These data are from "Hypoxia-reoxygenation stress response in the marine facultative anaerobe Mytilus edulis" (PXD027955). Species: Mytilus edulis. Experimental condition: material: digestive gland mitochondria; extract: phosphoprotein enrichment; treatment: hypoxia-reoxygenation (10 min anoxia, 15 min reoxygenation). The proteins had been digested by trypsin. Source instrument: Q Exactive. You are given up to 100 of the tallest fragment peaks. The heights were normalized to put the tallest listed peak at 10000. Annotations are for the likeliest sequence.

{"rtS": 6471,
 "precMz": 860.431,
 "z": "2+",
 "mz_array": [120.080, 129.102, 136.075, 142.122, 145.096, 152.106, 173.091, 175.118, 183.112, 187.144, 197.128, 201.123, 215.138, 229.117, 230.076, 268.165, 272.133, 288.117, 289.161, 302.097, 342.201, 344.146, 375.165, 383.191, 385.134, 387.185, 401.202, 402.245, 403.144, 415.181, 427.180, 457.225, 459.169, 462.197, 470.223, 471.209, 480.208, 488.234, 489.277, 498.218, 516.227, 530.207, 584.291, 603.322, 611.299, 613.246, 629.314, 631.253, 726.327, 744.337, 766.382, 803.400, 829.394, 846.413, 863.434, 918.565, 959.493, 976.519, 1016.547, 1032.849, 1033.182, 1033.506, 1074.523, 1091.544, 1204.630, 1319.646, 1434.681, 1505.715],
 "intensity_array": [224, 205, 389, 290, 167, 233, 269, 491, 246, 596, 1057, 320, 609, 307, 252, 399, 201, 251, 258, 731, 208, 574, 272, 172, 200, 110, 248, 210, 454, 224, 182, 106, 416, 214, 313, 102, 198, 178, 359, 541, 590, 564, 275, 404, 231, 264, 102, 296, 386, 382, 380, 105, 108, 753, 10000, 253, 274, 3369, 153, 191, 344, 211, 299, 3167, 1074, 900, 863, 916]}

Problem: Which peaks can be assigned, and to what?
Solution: 175.118 (y1), 289.161 (y2), 402.245 (y3), 489.277 (y4), 603.322 (y5), 766.382 (y6), 863.434 (y7), 976.519 (y8), 1091.544 (y9), 1204.630 (y10), 1319.646 (y11), 1434.681 (y12), 1505.715 (y13), 215.138 (b2), 401.202 (b4), 516.227 (b5), 629.314 (b6), 744.337 (b7), 272.133 (y2-NH3), 846.413 (y7-NH3), 959.493 (y8-NH3), 1074.523 (y9-NH3), 197.128 (b2-H2O), 268.165 (b3-H2O), 383.191 (b4-H2O), 498.218 (b5-H2O), 611.299 (b6-H2O), 726.327 (b7-H2O), 187.144 (a2), 488.234 (a5), 145.096 (internal TA-CO), 173.091 (internal TA), 183.112 (internal SL-H2O), 201.123 (internal SL), 229.117 (internal DL), 288.117 (internal TAD), 302.097 (internal ADD), 342.201 (internal LDL), 344.146 (internal DDL), 375.165 (internal PYN), 403.144 (internal TADD), 415.181 (internal ADDL), 457.225 (internal DLDL), 459.169 (internal DDLD), 462.197 (internal PYNS), 136.075 (Y immonium)

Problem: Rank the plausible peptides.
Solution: {"LTADDLDLPYNSLNR": 0.99}

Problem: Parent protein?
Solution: Uncharacterized protein (MEDL_60639, A0A8S3UTK3), residues 201 to 215.